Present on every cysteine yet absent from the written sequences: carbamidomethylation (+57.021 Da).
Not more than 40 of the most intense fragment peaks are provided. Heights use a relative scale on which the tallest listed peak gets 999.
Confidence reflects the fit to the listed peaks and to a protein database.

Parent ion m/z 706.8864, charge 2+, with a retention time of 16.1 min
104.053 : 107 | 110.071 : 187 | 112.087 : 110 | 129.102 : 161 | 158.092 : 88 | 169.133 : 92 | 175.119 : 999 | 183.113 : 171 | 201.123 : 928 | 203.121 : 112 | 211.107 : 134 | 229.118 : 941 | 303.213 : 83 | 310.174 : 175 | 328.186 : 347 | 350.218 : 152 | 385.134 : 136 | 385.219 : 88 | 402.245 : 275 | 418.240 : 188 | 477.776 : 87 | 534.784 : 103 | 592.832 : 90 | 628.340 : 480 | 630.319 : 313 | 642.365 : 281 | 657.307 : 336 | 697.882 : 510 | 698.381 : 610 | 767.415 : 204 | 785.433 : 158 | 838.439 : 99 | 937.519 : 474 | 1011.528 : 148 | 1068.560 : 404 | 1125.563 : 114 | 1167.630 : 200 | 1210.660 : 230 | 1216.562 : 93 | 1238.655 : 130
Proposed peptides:
* EVVMGIRPENIR [99%]
Precursor mass error: -1.6 ppm | Explained intensity: 80% | Cleavages seen: 8 of 11 | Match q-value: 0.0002 | Taxon: Acetivibrio thermocellus
Peak assignments:
104.053 imm M
112.087 imm R-NH3
158.092 y1-NH3
175.119 y1
201.123 a2
211.107 b2-H2O
229.118 b2
310.174 b3-H2O
328.186 b3
385.219 y3-NH3
402.245 y3
477.776 y8(2+)
534.784 y9-NH3(2+)
592.832 y10(2+)
628.340 y5
642.365 y11(2+)
697.882 precursor-H2O(2+)
698.381 precursor-H2O(2+)+i
767.415 b7-H2O
785.433 b7
937.519 y8-NH3
1011.528 b9
1068.560 y9-NH3
1125.563 b10
1167.630 y10-NH3
1210.660 a11
1238.655 b11

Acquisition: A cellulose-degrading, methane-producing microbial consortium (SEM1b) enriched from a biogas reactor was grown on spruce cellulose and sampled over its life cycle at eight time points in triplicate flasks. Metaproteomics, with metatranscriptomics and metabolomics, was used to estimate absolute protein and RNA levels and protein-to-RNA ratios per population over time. Conditions of this sample: organism: SEM1b microbial consortium (Ruminiclostridium thermocellum, Coprothermobacter proteolyticus, Methanothermobacter thermautotrophicus and others); material: cells from culture; medium: spruce cellulose medium; time: 18 h. Proteins were subjected to digestion with trypsin. These are HCD spectra acquired on Q Exactive.